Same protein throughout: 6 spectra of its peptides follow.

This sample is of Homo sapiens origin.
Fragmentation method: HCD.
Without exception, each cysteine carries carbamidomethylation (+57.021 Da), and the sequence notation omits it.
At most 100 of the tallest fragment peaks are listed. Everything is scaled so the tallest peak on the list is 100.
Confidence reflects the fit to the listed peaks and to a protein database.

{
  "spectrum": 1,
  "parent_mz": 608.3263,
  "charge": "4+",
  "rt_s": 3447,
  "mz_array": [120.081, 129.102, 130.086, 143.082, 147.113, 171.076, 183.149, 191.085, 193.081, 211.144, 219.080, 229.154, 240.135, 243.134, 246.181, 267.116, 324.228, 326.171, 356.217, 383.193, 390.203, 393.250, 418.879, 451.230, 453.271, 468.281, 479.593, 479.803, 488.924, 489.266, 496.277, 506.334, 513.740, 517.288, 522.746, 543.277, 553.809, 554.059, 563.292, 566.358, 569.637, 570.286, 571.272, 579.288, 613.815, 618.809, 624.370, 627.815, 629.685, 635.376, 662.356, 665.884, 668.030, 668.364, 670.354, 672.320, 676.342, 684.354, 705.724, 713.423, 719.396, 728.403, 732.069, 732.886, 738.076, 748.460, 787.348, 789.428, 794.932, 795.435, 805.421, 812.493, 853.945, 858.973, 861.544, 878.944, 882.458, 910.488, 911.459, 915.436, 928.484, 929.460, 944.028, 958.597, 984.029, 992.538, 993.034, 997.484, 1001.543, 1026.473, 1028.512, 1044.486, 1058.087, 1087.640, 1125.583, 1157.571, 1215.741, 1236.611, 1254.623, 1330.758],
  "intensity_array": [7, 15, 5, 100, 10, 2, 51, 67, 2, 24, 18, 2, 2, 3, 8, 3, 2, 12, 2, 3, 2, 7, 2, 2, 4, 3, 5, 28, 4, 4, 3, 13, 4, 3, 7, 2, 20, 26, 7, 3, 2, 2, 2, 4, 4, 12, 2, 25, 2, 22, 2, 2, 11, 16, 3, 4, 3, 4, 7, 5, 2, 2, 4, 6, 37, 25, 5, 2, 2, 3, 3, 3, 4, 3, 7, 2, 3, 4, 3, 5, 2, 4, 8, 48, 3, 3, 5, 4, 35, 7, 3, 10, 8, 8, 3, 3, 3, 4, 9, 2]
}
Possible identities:
* SMPLN(deam)GLKEEDKEPLIELFVK (prob. 0.99)
What each peak is:
* 147.113 = y1+ +K
* 246.181 = y2+ +V
* 393.250 = y3+ +F
* 506.334 = y4+ +L
* 635.376 = y5+ +E
* 748.460 = y6+ +I
* 861.544 = y7+ +L
* 958.597 = y8+ +P
* 479.803 = y8++
* 1087.640 = y9+ +E
* 1215.741 = y10+ +K
* 1330.758 = y11+ +D
* 665.884 = y11++
* 794.932 = y13++ +EE
* 858.973 = y14++ +K
* 944.028 = y16++ +GL
* 629.685 = y16+++
* 1001.543 = y17++ +N(deam)
* 668.030 = y17+++
* 1058.087 = y18++ +L
* 705.724 = y18+++
* 738.076 = y19+++ +P
* 553.809 = y19++++
* 219.080 = b2+ +SM
* 129.102 = y1-H2O+
* 130.086 = y1-NH3+
* 229.154 = y2-NH3+
* 992.538 = y17-H2O++
* 993.034 = y17-NH3++
* 191.085 = a2+
* 183.149 = internal PL-CO
* 211.144 = internal PL
* 243.134 = internal IE
* 324.228 = internal PLI
* 326.171 = internal PLN(deam)
* 356.217 = internal LIE
* 383.193 = internal PLN(deam)G
* 390.203 = internal ELF
* 453.271 = internal EPLI
* 468.281 = internal KEPL
* 496.277 = internal PLN(deam)GL
* 566.358 = internal PLIEL
* 624.370 = internal PLN(deam)GLK
* 713.423 = internal PLIELF
* 120.081 = immonium F
* 554.059 = y19++++ 13C
* 668.364 = y17+++ 13C
* 795.435 = y13++ 13C

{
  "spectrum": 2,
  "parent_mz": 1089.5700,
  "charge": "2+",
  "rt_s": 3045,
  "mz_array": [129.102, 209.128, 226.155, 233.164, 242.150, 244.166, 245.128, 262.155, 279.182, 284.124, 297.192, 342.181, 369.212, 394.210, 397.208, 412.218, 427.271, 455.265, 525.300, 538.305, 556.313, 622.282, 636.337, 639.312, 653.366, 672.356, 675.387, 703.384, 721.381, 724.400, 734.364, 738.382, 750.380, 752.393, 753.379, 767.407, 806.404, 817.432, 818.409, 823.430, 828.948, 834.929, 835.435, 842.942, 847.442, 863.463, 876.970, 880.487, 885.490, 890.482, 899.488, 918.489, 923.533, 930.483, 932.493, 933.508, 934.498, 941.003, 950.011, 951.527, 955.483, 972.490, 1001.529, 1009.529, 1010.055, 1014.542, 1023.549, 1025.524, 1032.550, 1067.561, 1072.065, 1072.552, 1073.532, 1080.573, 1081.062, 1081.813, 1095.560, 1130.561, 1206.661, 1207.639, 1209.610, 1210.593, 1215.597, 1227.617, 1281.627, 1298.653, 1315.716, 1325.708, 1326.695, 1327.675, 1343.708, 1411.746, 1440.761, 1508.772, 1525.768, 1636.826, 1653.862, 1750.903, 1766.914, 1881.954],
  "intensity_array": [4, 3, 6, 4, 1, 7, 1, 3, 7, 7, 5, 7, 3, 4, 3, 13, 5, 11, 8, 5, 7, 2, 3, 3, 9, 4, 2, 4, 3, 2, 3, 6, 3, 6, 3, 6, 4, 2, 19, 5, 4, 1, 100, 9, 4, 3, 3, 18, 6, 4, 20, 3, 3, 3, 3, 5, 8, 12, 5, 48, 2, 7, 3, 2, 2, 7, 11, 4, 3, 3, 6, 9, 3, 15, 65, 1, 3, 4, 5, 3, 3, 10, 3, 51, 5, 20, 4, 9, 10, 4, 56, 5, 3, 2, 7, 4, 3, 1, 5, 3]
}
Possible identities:
* KPADLQNLAPGTHPPFITFN (prob. 0.99)
What each peak is:
* 738.382 = y6+
* 835.435 = y7+ +P
* 972.490 = y8+ +H
* 1073.532 = y9+ +T
* 1130.561 = y10+ +G
* 1227.617 = y11+ +P
* 1298.653 = y12+ +A
* 1411.746 = y13+ +L
* 1525.768 = y14+ +N
* 1766.914 = y16+ +LQ
* 1881.954 = y17+ +D
* 1025.524 = y19++ +PA
* 226.155 = b2+ +KP
* 297.192 = b3+ +A
* 412.218 = b4+ +D
* 525.300 = b5+ +L
* 653.366 = b6+ +Q
* 767.407 = b7+ +N
* 880.487 = b8+ +L
* 951.527 = b9+ +A
* 1206.661 = b12+ +PGT
* 1343.708 = b13+ +H
* 672.356 = b13++
* 1440.761 = b14+ +P
* 842.942 = b16++ +PF
* 899.488 = b17++ +I
* 950.011 = b18++ +T
* 1023.549 = b19++ +F
* 817.432 = y7-H2O+
* 818.409 = y7-NH3+
* 1209.610 = y11-H2O+
* 1210.593 = y11-NH3+
* 1281.627 = y12-NH3+
* 1508.772 = y14-NH3+
* 1636.826 = y15-NH3+
* 209.128 = b2-NH3+
* 279.182 = b3-H2O+
* 394.210 = b4-H2O+
* 636.337 = b6-NH3+
* 750.380 = b7-NH3+
* 863.463 = b8-NH3+
* 933.508 = b9-H2O+
* 934.498 = b9-NH3+
* 1325.708 = b13-H2O+
* 1326.695 = b13-NH3+
* 890.482 = b17-H2O++
* 941.003 = b18-H2O++
* 1014.542 = b19-H2O++
* 923.533 = a9+
* 1315.716 = a13+
* 1080.573 = p-H2O++
* 1081.062 = p-NH3++
* 242.150 = internal LQ
* 245.128 = internal PF
* 284.124 = internal PAD
* 342.181 = internal PPF
* 397.208 = internal PADL
* 455.265 = internal PPFI
* 556.313 = internal PPFIT
* 639.312 = internal PADLQN
* 703.384 = internal PPFITF

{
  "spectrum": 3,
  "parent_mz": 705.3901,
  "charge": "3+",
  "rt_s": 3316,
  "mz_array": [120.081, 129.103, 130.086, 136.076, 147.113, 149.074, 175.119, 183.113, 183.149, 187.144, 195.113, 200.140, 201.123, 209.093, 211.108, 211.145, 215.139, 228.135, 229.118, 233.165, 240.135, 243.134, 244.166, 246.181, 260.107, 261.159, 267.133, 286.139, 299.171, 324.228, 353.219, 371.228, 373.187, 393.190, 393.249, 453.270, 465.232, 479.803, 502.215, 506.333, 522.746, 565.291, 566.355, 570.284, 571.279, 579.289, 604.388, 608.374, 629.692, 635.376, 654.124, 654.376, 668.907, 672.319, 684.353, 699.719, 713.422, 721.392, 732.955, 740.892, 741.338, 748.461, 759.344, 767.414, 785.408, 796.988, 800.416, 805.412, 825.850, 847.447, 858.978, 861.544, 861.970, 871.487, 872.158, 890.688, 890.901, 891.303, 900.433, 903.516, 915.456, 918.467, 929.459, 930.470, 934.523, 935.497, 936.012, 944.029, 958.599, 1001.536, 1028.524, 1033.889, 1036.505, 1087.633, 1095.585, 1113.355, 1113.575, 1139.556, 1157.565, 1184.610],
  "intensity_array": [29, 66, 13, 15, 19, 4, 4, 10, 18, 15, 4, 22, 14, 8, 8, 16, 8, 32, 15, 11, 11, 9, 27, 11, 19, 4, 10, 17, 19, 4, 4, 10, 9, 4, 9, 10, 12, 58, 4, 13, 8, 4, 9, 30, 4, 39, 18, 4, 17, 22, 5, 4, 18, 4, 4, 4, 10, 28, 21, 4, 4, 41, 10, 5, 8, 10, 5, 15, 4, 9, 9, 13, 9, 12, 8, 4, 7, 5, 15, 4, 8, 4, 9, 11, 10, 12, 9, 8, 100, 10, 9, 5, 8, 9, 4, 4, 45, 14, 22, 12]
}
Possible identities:
* LNGLKEEDKEPLIELFVK (prob. 0.90)
What each peak is:
* 147.113 = y1+ +K
* 246.181 = y2+ +V
* 393.249 = y3+ +F
* 506.333 = y4+ +L
* 635.376 = y5+ +E
* 748.461 = y6+ +I
* 861.544 = y7+ +L
* 958.599 = y8+ +P
* 479.803 = y8++
* 1087.633 = y9+ +E
* 608.374 = y10++ +K
* 858.978 = y14++
* 944.029 = y16++ +GL
* 629.692 = y16+++
* 228.135 = b2+ +LN
* 129.103 = y1-H2O+
* 130.086 = y1-NH3+
* 211.108 = b2-NH3+
* 1139.556 = b10-NH3+
* 570.284 = b10-NH3++
* 200.140 = a2+
* 699.719 = p-NH3+++
* 324.228 = internal PLI
* 353.219 = internal LKE-H2O
* 371.228 = internal LKE
* 453.270 = internal EPLI
* 502.215 = internal KEED
* 566.355 = internal PLIEL
* 713.422 = internal PLIELF
* 120.081 = immonium F

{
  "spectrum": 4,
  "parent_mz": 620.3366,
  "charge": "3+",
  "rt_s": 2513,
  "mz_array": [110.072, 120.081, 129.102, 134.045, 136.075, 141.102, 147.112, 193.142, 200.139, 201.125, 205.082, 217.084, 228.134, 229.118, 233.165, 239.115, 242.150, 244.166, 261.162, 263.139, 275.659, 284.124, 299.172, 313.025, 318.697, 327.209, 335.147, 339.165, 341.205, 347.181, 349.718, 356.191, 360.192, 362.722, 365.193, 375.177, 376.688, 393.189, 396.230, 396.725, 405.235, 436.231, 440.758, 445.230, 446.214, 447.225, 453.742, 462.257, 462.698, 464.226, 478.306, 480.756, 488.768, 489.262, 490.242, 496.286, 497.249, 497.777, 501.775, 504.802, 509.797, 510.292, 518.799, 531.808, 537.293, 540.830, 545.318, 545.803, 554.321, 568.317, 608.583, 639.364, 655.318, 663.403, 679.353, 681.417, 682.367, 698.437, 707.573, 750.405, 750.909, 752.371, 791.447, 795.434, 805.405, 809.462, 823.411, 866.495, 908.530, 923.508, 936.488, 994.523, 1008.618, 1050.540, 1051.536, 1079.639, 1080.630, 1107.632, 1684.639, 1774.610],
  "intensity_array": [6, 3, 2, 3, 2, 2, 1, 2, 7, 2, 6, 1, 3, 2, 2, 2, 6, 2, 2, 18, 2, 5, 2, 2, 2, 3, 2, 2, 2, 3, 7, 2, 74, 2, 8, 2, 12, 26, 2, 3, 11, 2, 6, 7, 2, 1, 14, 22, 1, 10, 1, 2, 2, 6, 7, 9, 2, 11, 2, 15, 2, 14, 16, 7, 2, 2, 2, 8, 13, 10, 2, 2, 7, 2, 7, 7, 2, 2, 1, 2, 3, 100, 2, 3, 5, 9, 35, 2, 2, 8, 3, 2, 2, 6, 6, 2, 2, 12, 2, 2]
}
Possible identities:
* RKPADLQNLAPGTHPPF (prob. 0.99)
What each peak is:
* 263.139 = y2+ +PF
* 360.192 = y3+ +P
* 497.249 = y4+ +H
* 655.318 = y6+ +GT
* 752.371 = y7+ +P
* 376.688 = y7++
* 823.411 = y8+ +A
* 936.488 = y9+ +L
* 1050.540 = y10+ +N
* 568.317 = b5+
* 341.205 = b6++ +L
* 809.462 = b7+ +Q
* 405.235 = b7++
* 923.508 = b8+ +N
* 462.257 = b8++
* 518.799 = b9++ +L
* 1107.632 = b10+ +A
* 554.321 = b10++
* 750.405 = b14++
* 805.405 = y8-H2O+
* 275.659 = b5-H2O++
* 663.403 = b6-H2O+
* 791.447 = b7-H2O+
* 396.230 = b7-H2O++
* 396.725 = b7-NH3++
* 453.742 = b8-NH3++
* 509.797 = b9-H2O++
* 510.292 = b9-NH3++
* 545.318 = b10-H2O++
* 545.803 = b10-NH3++
* 1079.639 = a10+
* 200.139 = internal NL-CO
* 201.125 = internal DL-CO
* 228.134 = internal NL
* 229.118 = internal DL
* 239.115 = internal TH
* 242.150 = internal LQ
* 284.124 = internal PAD
* 299.172 = internal NLA
* 356.191 = internal LQN
* 393.189 = internal PGTH
* 490.242 = internal PGTHP
* 110.072 = immonium H
* 120.081 = immonium F
* 750.909 = b14++ 13C
* 1051.536 = y10+ 13C

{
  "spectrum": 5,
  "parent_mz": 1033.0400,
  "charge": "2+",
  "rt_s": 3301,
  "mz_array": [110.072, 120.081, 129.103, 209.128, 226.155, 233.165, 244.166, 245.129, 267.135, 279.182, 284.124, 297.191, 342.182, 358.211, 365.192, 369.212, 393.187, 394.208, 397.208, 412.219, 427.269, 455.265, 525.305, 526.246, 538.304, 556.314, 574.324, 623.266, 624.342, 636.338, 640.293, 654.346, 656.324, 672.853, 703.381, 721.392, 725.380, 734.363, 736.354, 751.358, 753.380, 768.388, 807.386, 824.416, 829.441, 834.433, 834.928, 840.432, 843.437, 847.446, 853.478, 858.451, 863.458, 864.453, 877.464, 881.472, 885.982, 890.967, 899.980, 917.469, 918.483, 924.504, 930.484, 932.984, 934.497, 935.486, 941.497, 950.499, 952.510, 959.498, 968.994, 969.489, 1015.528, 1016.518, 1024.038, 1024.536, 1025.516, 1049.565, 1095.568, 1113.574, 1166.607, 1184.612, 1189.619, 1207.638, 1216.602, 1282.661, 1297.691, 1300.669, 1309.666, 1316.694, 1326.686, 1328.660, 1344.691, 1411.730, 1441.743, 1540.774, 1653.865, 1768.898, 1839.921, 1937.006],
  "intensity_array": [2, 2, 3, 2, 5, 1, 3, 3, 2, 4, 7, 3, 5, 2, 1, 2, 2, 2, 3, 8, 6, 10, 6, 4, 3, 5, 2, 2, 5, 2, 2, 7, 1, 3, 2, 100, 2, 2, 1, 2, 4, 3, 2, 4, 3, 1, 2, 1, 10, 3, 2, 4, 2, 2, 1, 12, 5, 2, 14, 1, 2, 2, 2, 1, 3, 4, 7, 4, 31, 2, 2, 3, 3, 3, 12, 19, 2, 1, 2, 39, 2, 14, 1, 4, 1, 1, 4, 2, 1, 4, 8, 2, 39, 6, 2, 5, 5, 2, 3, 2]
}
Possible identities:
* KPADLQ(deam)NLAPGTHPPFITF (prob. 0.99)
What each peak is:
* 267.135 = y2+ +TF
* 624.342 = y5+ +PFI
* 721.392 = y6+ +P
* 858.451 = y7+ +H
* 959.498 = y8+ +T
* 1016.518 = y9+ +G
* 1113.574 = y10+ +P
* 1184.612 = y11+ +A
* 1297.691 = y12+ +L
* 1411.730 = y13+ +N
* 1540.774 = y14+ +Q(deam)
* 1653.865 = y15+ +L
* 1768.898 = y16+ +D
* 1839.921 = y17+ +A
* 968.994 = y18++ +P
* 226.155 = b2+ +KP
* 297.191 = b3+ +A
* 412.219 = b4+ +D
* 525.305 = b5+ +L
* 654.346 = b6+ +Q(deam)
* 768.388 = b7+ +N
* 881.472 = b8+ +L
* 952.510 = b9+ +A
* 1049.565 = b10+ +P
* 1207.638 = b12+ +GT
* 1344.691 = b13+ +H
* 672.853 = b13++
* 1441.743 = b14+ +P
* 843.437 = b16++ +PF
* 899.980 = b17++ +I
* 950.499 = b18++ +T
* 703.381 = y6-H2O+
* 840.432 = y7-H2O+
* 941.497 = y8-H2O+
* 1095.568 = y10-H2O+
* 1166.607 = y11-H2O+
* 209.128 = b2-NH3+
* 279.182 = b3-H2O+
* 394.208 = b4-H2O+
* 636.338 = b6-H2O+
* 751.358 = b7-NH3+
* 863.458 = b8-H2O+
* 864.453 = b8-NH3+
* 934.497 = b9-H2O+
* 935.486 = b9-NH3+
* 1189.619 = b12-H2O+
* 1326.686 = b13-H2O+
* 834.433 = b16-H2O++
* 834.928 = b16-NH3++
* 890.967 = b17-H2O++
* 853.478 = a8+
* 1316.694 = a13+
* 1024.038 = p-H2O++
* 1024.536 = p-NH3++
* 245.129 = internal PF
* 284.124 = internal PAD
* 342.182 = internal PPF
* 358.211 = internal PFI
* 393.187 = internal PGTH
* 397.208 = internal PADL
* 455.265 = internal PPFI
* 556.314 = internal PPFIT
* 640.293 = internal PADLQ(deam)N
* 110.072 = immonium H
* 120.081 = immonium F
* 969.489 = y18++ 13C

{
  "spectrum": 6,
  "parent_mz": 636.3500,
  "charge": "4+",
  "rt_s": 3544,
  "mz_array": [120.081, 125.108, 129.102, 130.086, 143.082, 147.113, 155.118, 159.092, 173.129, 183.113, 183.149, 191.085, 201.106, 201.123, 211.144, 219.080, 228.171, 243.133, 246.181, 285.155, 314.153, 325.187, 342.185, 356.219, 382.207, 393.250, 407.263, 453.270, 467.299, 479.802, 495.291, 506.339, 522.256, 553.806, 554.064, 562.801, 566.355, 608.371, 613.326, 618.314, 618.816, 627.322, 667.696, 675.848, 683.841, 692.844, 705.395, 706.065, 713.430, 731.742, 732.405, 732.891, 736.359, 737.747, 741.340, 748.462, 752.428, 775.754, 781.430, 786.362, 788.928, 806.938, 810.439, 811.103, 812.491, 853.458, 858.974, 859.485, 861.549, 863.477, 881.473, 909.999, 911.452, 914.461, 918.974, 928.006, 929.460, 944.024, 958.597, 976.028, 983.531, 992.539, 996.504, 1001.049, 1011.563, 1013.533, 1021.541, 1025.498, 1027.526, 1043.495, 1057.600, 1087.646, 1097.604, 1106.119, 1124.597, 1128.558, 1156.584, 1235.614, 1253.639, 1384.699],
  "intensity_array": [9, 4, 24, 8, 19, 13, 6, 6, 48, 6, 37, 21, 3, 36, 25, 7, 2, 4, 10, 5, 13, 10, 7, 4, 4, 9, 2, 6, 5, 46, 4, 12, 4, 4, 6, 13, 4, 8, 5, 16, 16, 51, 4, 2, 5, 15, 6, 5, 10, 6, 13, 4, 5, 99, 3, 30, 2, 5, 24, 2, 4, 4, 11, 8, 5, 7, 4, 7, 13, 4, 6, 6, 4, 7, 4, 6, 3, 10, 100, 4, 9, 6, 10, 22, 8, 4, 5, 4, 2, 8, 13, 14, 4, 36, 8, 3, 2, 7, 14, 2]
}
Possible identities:
* LSMPLNGLKEEDKEPLIELFVK (prob. 0.99)
What each peak is:
* 147.113 = y1+ +K
* 246.181 = y2+ +V
* 393.250 = y3+ +F
* 506.339 = y4+ +L
* 748.462 = y6+ +IE
* 861.549 = y7+ +L
* 958.597 = y8+ +P
* 479.802 = y8++
* 1087.646 = y9+ +E
* 608.371 = y10++ +K
* 858.974 = y14++
* 944.024 = y16++ +GL
* 1001.049 = y17++ +N
* 667.696 = y17+++
* 1057.600 = y18++ +L
* 705.395 = y18+++
* 1106.119 = y19++ +P
* 737.747 = y19+++
* 781.430 = y20+++ +M
* 810.439 = y21+++ +S
* 201.123 = b2+ +LS
* 129.102 = y1-H2O+
* 130.086 = y1-NH3+
* 228.171 = y2-H2O+
* 992.539 = y17-NH3++
* 1097.604 = y19-NH3++
* 183.113 = b2-H2O+
* 314.153 = b3-H2O+
* 173.129 = a2+
* 183.149 = internal PL-CO
* 191.085 = internal SM-CO
* 211.144 = internal PL
* 219.080 = internal SM
* 243.133 = internal IE
* 285.155 = internal LNG
* 325.187 = internal PLN
* 342.185 = internal MPL
* 356.219 = internal LIE
* 382.207 = internal PLNG
* 453.270 = internal EPLI
* 495.291 = internal PLNGL
* 566.355 = internal PLIEL
* 120.081 = immonium F

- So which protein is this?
  Chloride intracellular channel protein 4 (CLIC4, Q9Y696).

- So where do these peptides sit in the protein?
  LSMPLNGLKEEDKEPLIELFVK (3-24), SMPLNGLKEEDKEPLIELFVK (4-24), LNGLKEEDKEPLIELFVK (7-24), RKPADLQNLAPGTHPPF (61-77), KPADLQNLAPGTHPPFITF (62-80), KPADLQNLAPGTHPPFITFN (62-81).

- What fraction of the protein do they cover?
  43 of the 253 residues, or 17%.